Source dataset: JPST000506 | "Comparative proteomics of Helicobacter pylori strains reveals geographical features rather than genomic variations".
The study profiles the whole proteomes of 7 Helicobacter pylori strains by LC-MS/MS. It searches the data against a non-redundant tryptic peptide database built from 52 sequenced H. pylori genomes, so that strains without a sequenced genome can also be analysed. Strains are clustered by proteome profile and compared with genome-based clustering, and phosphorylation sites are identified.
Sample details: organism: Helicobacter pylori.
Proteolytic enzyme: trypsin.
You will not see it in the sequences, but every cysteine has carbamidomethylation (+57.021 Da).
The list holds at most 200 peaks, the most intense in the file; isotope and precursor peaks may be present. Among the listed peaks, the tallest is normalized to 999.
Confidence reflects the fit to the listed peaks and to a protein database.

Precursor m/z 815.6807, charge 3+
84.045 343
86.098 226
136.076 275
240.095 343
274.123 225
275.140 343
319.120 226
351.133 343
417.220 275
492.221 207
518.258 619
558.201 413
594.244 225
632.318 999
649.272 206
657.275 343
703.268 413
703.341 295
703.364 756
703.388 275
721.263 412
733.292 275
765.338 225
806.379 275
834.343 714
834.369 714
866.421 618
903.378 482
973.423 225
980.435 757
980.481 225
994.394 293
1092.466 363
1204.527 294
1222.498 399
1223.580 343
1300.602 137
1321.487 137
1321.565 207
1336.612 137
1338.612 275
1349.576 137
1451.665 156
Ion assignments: 417.220 y(4), 518.258 y(5), 632.318 y(6), 703.341 y(7), 866.421 y(8), 980.435 y(9), 1223.580 y(11), 1338.612 y(12), 1451.665 y(13), 806.379 y(14) 2+, 558.201 b(5), 721.263 b(6), 834.343 b(7), 994.394 b(8), 1222.498 b(10), 733.292 b(12) 2+, 1092.466 y(10)-NH3, 1321.565 y(12)-NH3, 657.275 b(6)-CH4SO, 703.268 b(6)-H2O, 1204.527 b(10)-H2O, 274.123 int(IC), 84.045 imm. E-H2O, 86.098 imm. L/I, 136.076 imm. Y
Plausible peptides:
1. GHDM(+15.99)TYICLDNENYANTGGQR (confidence 98%)
Theoretical neutral mass: 2444.0121 Da; Error: +3.3 ppm; Explained intensity: 65%; Bond coverage: 12 of 20; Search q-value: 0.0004; Neutral mass: 2444.020 Da